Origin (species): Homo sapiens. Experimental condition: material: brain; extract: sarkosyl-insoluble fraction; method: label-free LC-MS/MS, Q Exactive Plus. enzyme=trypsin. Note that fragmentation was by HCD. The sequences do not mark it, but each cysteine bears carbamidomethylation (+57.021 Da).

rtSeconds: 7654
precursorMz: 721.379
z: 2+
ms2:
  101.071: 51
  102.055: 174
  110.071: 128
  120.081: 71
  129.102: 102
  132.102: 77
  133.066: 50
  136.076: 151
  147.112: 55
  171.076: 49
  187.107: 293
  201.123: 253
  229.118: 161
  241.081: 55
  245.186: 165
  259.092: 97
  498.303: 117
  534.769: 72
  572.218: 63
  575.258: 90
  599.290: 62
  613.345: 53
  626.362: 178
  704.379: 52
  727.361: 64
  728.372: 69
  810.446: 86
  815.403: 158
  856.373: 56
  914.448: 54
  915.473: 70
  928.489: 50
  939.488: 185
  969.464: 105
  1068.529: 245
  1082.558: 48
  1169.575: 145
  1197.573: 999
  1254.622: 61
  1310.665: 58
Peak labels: b10+ (1197.573), a2+ (201.123), b9+ (1068.529), b8+ (939.488), b5+ (626.362), immonium E (102.055), y2+ (245.186), b2+ (229.118), a10+ (1169.575), b4+ (498.303), int. EE (259.092), b7+ (810.446), y1+ (132.102), b9++ (534.769), int. PSEEE (572.218), b10++ (599.290), b11+ (1310.665), int. EE-H2O (241.081), immonium Q (101.071)
Possible sequences:
1) DIIRQPSEEEII 0.99
Formula: C62H104N16O23
Theoretical neutral mass: 1440.7460 Da
Explained intensity: 64%
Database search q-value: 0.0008
Taxon: Homo sapiens
Cleavage: one end was not made by the enzyme